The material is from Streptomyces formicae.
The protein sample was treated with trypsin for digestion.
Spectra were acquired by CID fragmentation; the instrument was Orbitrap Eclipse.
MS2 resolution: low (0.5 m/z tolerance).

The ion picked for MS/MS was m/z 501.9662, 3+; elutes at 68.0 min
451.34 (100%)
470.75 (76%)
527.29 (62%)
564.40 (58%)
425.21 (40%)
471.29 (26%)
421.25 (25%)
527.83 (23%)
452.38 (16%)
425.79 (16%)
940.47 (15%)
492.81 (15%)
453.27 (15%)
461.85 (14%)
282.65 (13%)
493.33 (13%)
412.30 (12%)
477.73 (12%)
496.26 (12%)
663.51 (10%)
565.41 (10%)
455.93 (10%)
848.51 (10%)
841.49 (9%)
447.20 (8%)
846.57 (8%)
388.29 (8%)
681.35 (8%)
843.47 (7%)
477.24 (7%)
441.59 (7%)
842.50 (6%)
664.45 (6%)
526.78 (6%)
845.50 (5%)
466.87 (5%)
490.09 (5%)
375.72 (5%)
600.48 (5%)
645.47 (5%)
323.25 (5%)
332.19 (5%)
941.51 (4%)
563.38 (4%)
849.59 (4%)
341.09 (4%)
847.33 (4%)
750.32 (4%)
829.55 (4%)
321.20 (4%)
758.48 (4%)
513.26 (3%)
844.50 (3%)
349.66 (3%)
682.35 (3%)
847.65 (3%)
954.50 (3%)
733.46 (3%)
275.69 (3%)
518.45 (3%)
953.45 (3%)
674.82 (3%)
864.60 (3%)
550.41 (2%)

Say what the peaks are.
282.65	y2++
412.30	y4++ or b4-H2O++
421.25	b4++
451.34	y1
452.38	y1 isotope
461.85	b5-H2O++
470.75	b5++
496.26	precursor-H2O+++
527.29	b6++
564.40	y2
565.41	y2 isotope
645.47	y3-H2O
663.51	y3
681.35	b3
682.35	b3 isotope
841.49	b4
940.47	b5
941.51	b5 isotope

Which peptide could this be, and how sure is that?
(tmtpro)-NVYC(cam)VIK(tmtpro)
Estimated probability: 99%
Other candidates: nothing close

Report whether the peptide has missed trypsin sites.
Count: 0.

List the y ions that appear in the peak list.
y1, y2 and y3.

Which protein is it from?
30S ribosomal protein S10 (rpsJ, A0ABY3WJH0), residues 47 to 53.